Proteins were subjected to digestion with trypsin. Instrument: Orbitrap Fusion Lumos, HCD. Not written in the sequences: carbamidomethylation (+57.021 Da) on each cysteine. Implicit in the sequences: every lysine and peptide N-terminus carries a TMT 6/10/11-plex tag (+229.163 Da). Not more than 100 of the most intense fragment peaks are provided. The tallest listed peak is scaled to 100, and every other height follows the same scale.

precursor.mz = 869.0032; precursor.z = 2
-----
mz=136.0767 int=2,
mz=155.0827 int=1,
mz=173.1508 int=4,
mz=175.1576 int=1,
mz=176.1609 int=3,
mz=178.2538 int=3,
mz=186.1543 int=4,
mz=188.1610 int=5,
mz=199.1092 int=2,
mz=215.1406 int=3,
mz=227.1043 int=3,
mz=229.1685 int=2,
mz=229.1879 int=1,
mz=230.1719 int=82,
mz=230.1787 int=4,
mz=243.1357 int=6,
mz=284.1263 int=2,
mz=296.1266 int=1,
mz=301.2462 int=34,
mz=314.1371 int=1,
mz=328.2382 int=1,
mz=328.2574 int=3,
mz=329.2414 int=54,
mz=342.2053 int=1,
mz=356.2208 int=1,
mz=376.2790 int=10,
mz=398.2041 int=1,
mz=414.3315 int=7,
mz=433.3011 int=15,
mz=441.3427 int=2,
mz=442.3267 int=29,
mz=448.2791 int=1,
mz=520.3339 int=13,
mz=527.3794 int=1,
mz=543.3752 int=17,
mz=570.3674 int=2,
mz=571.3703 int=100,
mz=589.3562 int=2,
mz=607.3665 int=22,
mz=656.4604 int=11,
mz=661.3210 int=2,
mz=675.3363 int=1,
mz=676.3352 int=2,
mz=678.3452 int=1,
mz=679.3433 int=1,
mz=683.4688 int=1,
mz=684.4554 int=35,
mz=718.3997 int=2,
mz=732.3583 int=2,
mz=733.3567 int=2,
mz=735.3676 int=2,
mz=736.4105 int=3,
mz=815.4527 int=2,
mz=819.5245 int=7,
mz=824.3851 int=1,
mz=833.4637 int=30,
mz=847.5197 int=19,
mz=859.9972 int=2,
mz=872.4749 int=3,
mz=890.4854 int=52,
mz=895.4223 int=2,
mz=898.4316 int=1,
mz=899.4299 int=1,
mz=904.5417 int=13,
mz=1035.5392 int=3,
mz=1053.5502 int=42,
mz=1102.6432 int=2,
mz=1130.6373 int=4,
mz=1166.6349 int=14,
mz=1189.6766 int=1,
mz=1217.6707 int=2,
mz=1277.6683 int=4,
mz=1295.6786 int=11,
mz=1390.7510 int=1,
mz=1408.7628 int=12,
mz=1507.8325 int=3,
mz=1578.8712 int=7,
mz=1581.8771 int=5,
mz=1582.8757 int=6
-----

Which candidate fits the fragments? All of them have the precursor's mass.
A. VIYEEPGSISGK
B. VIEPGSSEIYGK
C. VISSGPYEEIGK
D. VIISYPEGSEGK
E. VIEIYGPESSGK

Candidate E.

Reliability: 99%
Ions assigned:
376.2790	y1
433.3011	y2
520.3339	y3
607.3665	y4
736.4105	y5
833.4637	y6
890.4854	y7
1053.5502	y8
1166.6349	y9
1295.6786	y10
1408.7628	y11
329.2414	b1
442.3267	b2
571.3703	b3
684.4554	b4
847.5197	b5
904.5417	b6
1130.6373	b8
1217.6707	b9
589.3562	y4-18
718.3997	y5-18
815.4527	y6-18
872.4749	y7-18
1035.5392	y8-18
1277.6683	y10-18
1390.7510	y11-18
301.2462	a1
414.3315	a2
543.3752	a3
656.4604	a4
819.5245	a5
1102.6432	a8
1189.6766	a9
859.9972	precursor-18^2+
155.0827	internal-GP
199.1092	internal-PE-28
215.1406	internal-IE-28
227.1043	internal-PE
243.1357	internal-IE
284.1263	internal-GPE
296.1266	internal-PES-18
314.1371	internal-PES
356.2208	internal-IEI
136.0767	imm(Y)
230.1719	intact tag